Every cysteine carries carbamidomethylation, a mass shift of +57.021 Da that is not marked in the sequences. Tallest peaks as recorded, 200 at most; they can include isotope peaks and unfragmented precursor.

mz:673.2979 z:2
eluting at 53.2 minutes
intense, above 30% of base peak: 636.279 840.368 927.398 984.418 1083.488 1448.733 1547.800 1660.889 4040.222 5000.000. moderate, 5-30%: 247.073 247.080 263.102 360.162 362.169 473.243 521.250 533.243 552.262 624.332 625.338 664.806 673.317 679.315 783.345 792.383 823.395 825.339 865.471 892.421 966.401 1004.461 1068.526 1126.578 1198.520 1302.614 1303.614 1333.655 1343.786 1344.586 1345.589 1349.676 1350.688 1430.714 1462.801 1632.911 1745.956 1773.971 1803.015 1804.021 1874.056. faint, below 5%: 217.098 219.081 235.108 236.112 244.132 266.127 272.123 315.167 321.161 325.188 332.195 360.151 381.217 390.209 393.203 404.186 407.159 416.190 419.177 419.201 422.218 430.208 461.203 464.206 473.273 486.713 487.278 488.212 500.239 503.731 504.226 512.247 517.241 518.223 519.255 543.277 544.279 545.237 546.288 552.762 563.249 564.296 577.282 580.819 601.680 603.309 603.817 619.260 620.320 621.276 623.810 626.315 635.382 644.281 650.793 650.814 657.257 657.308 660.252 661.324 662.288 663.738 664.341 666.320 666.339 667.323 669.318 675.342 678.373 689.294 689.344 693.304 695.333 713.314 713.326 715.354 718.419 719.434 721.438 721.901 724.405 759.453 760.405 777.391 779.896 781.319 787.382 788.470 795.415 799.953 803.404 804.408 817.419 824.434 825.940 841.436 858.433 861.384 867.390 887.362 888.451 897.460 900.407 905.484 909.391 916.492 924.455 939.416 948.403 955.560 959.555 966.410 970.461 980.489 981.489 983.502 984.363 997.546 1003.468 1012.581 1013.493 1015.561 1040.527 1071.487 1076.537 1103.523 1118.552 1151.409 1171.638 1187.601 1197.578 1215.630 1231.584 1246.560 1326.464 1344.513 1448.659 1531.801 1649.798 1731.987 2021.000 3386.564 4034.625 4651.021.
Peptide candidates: {"FDVGSGFDMSQR": 0.99}
Mods: none
Error: +3.3 ppm
Explained intensity: 32%
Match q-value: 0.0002
Order not shown by the fragments: S10-R12
Assignments:
- 390.209: y_3
- 521.250: y_4
- 636.279: y_5
- 783.345: y_6
- 840.368: y_7
- 927.398: y_8
- 464.206: y_8++
- 984.418: y_9
- 1083.488: y_10
- 1198.520: y_11
- 263.102: b_2
- 362.169: b_3
- 563.249: b_6
- 825.339: b_8
- 504.226: y_4-NH3
- 909.391: y_8-H2O
- 966.401: y_9-H2O
- 533.243: y_10-H2O++
- 488.212: b_5-H2O
- 545.237: b_6-H2O
- 235.108: a_2
- 1345.589: precursor
- 272.123: int(DVG)
- 407.159: int(SGFD)

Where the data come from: Species of origin: Adineta vaga. Conditions of this sample: material: whole animal soluble protein extract. Peptides were generated by digestion with trypsin. Mass spectrometer used: timsTOF Pro.